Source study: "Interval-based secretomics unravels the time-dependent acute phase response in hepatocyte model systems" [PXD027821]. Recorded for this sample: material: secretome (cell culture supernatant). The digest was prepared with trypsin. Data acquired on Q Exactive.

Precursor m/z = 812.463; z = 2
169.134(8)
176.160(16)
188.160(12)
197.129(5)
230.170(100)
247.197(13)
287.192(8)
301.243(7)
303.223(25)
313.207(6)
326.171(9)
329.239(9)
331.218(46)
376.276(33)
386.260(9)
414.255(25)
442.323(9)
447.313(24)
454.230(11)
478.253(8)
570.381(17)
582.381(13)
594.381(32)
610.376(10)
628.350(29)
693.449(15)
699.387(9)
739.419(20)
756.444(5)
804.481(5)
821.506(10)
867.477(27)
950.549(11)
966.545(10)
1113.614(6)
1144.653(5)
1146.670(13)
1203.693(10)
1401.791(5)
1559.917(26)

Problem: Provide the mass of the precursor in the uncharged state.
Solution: From (m/z − 1.00728) × 2 we get 1622.911 Da.

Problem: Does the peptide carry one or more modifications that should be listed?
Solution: Yes, as follows: a TMT 6/10/11-plex tag on the N-terminus, oxidation on M2 and a TMT 6/10/11-plex tag on K10.

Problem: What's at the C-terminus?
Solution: K (lysine).

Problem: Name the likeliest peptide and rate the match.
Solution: (tmt)-TM(ox)PVEQVFAK(tmt), very strong, 99%

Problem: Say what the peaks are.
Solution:
230.170: intact tag
331.218: b1
376.276: y1
594.381: y3
867.477: b6-CH4SO
303.223: a1
414.255: b2-CH4SO
447.313: y2
739.419: b5-CH4SO
693.449: y4
1146.670: y8
950.549: y6
454.230: internal-PVEQ
966.545: b7-CH4SO
610.376: b4-CH4SO
821.506: y5
326.171: internal-PVE
478.253: b2
1113.614: b8-CH4SO
804.481: y5-NH3